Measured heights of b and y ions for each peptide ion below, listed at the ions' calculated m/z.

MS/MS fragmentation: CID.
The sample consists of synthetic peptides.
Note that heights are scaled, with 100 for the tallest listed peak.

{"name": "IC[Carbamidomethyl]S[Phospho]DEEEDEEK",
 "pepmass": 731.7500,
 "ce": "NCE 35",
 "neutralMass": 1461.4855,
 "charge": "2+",
 "ms2": {"274.122": [44, "b2"], "276.155": [18, "y2"], "405.198": [16, "y3"], "441.120": [9, "b3"], "454.180": [1, "y7^2"], "520.225": [53, "y4"], "556.147": [22, "b4"], "649.268": [48, "y5"], "675.208": [99, "y10^2"], "685.190": [17, "b5"], "778.310": [61, "y6"], "814.232": [11, "b6"], "907.353": [39, "y7"], "943.275": [11, "b7"], "1022.380": [29, "y8"], "1058.302": [15, "b8"], "1187.345": [8, "b9"], "1189.378": [100, "y9"], "1316.387": [9, "b10"], "1349.409": [5, "y10"]}}

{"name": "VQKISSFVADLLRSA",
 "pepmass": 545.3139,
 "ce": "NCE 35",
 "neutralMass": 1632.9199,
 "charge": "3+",
 "ms2": {"177.087": [9, "y2"], "228.134": [6, "b2"], "280.182": [3, "y5^2"], "333.188": [41, "y3"], "337.695": [2, "y6^2"], "356.229": [6, "b3"], "373.214": [11, "y7^2"], "395.727": [6, "b7^2"], "422.748": [14, "y8^2"], "445.261": [40, "b8^2"], "446.272": [100, "y4"], "469.313": [5, "b4"], "480.779": [28, "b9^2"], "496.282": [3, "y9^2"], "538.293": [19, "b10^2"], "556.345": [4, "b5"], "559.356": [27, "y5"], "583.314": [1, "y11^2"], "594.835": [54, "b11^2"], "639.856": [1, "y12^2"], "643.377": [6, "b6"], "651.377": [25, "b12^2"], "674.383": [61, "y6"], "703.904": [22, "y13^2"], "729.427": [62, "b13^2"], "745.420": [53, "y7"], "767.933": [5, "y14^2"], "772.943": [18, "b14^2"], "790.446": [14, "b7"], "844.489": [4, "y8"], "889.514": [15, "b8"], "960.551": [3, "b9"], "1075.578": [6, "b10"]}}

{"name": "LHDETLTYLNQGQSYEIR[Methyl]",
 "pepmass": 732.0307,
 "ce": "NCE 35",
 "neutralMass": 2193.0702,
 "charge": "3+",
 "ms2": {"251.150": [4, "b2"], "302.219": [15, "y2"], "405.703": [5, "b7^2"], "431.261": [22, "y3"], "433.722": [3, "y7^2"], "487.235": [15, "b8^2"], "495.220": [2, "b4"], "497.751": [11, "y8^2"], "543.777": [17, "b9^2"], "554.773": [39, "y9^2"], "594.325": [44, "y4"], "596.267": [9, "b5"], "600.798": [17, "b10^2"], "611.315": [23, "y10^2"], "664.828": [64, "b11^2"], "681.357": [62, "y5"], "692.846": [54, "y11^2"], "709.352": [19, "b6"], "743.370": [7, "y12^2"], "757.368": [24, "b13^2"], "799.912": [5, "y13^2"], "800.884": [16, "b14^2"], "809.415": [28, "y6"], "810.399": [31, "b7"], "850.436": [2, "y14^2"], "866.437": [100, "y7"], "882.415": [8, "b15^2"], "946.937": [20, "b16^2"], "972.471": [4, "y16^2"], "973.463": [64, "b8"], "994.495": [41, "y8"], "1003.479": [26, "b17^2"], "1086.547": [43, "b9"], "1108.538": [38, "y9"], "1200.589": [15, "b10"], "1221.622": [3, "y10"], "1328.648": [5, "b11"], "1385.670": [4, "b12"]}}

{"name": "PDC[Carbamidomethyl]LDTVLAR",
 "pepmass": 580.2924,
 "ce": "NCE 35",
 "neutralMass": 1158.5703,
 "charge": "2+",
 "ms2": {"175.119": [9, "y1"], "213.087": [26, "b2"], "246.156": [18, "y2"], "280.182": [4, "y5^2"], "337.695": [2, "y6^2"], "359.240": [40, "y3"], "373.118": [56, "b3"], "394.237": [5, "y7^2"], "458.309": [38, "y4"], "474.253": [14, "y8^2"], "486.202": [35, "b4"], "531.766": [7, "y9^2"], "559.356": [99, "y5"], "601.229": [48, "b5"], "674.383": [100, "y6"], "702.276": [18, "b6"], "787.467": [66, "y7"], "801.345": [8, "b7"], "914.429": [15, "b8"], "947.498": [99, "y8"], "985.466": [8, "b9"], "1062.525": [42, "y9"]}}

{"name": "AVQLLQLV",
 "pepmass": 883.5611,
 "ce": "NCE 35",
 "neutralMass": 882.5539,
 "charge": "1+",
 "ms2": {"299.171": [2, "b3"], "412.255": [6, "b4"], "472.313": [1, "y4"], "525.340": [19, "b5"], "585.397": [2, "y5"], "653.398": [19, "b6"], "713.456": [3, "y6"], "766.482": [100, "b7"]}}

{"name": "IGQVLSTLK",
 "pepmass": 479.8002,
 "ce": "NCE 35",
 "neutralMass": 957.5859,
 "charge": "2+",
 "ms2": {"147.113": [2, "y1"], "171.113": [11, "b2"], "260.197": [4, "y2"], "281.184": [3, "y5^2"], "299.171": [40, "b3"], "361.245": [18, "y3"], "394.747": [73, "y7^2"], "398.240": [40, "b4"], "423.258": [11, "y8^2"], "448.277": [74, "y4"], "511.324": [36, "b5"], "561.361": [87, "y5"], "598.356": [10, "b6"], "660.429": [100, "y6"], "699.404": [4, "b7"], "788.488": [33, "y7"], "812.488": [9, "b8"], "845.509": [56, "y8"]}}

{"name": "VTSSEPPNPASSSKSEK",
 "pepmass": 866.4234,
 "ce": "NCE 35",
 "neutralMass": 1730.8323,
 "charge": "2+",
 "ms2": {"363.187": [1, "y3"], "460.738": [1, "y9^2"], "504.230": [11, "b5"], "517.759": [7, "y10^2"], "566.286": [8, "y11^2"], "601.283": [2, "b6"], "614.812": [100, "y12^2"], "698.336": [3, "b7"], "722.849": [2, "y14^2"], "752.378": [4, "y7"], "766.365": [12, "y15^2"], "812.378": [2, "b8"], "816.889": [4, "y16^2"], "1034.511": [7, "y10"], "1131.564": [15, "y11"], "1228.617": [99, "y12"], "1357.659": [1, "y13"]}}

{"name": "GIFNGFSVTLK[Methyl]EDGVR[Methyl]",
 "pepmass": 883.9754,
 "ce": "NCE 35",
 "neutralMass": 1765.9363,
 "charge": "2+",
 "ms2": {"318.181": [2, "b3"], "345.224": [70, "y3"], "460.251": [12, "y4"], "473.272": [2, "y8^2"], "489.246": [10, "b5"], "522.806": [3, "y9^2"], "566.322": [13, "y10^2"], "589.294": [27, "y5"], "589.832": [10, "b11^2"], "636.314": [4, "b6"], "639.856": [12, "y11^2"], "654.353": [4, "b12^2"], "668.367": [19, "y12^2"], "711.867": [7, "b13^2"], "723.346": [8, "b7"], "725.388": [37, "y13^2"], "731.405": [31, "y6"], "740.378": [5, "b14^2"], "789.912": [6, "b15^2"], "798.923": [81, "y14^2"], "822.414": [11, "b8"], "844.489": [38, "y7"], "855.465": [33, "y15^2"], "923.462": [3, "b9"], "945.536": [65, "y8"], "1036.546": [5, "b10"], "1044.605": [25, "y9"], "1131.637": [75, "y10"], "1178.657": [3, "b11"], "1278.705": [14, "y11"], "1307.699": [17, "b12"], "1335.727": [24, "y12"], "1422.726": [100, "b13"], "1449.770": [11, "y13"], "1479.748": [1, "b14"], "1578.816": [12, "b15"], "1596.838": [5, "y14"]}}

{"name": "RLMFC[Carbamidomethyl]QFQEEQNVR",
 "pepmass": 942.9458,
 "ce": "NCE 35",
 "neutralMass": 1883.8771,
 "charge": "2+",
 "ms2": {"270.192": [5, "b2"], "274.187": [5, "y2"], "388.230": [12, "y3"], "401.233": [9, "b3"], "516.289": [70, "y4"], "548.301": [28, "b4"], "556.262": [63, "b8^2"], "589.283": [5, "y9^2"], "620.784": [9, "b9^2"], "645.331": [70, "y5"], "669.299": [9, "y10^2"], "685.305": [9, "b10^2"], "708.332": [14, "b5"], "749.334": [19, "b11^2"], "774.374": [14, "y6"], "806.356": [12, "b12^2"], "808.353": [16, "y12^2"], "836.391": [33, "b6"], "855.890": [16, "b13^2"], "864.895": [12, "y13^2"], "902.433": [33, "y7"], "983.459": [26, "b7"], "1049.501": [23, "y8"], "1111.518": [47, "b8"], "1177.560": [16, "y9"], "1240.560": [86, "b9"], "1337.590": [16, "y10"], "1369.603": [100, "b10"], "1484.659": [19, "y11"], "1497.661": [14, "b11"], "1611.704": [16, "b12"], "1615.699": [21, "y12"], "1710.773": [19, "b13"], "1728.783": [33, "y13"]}}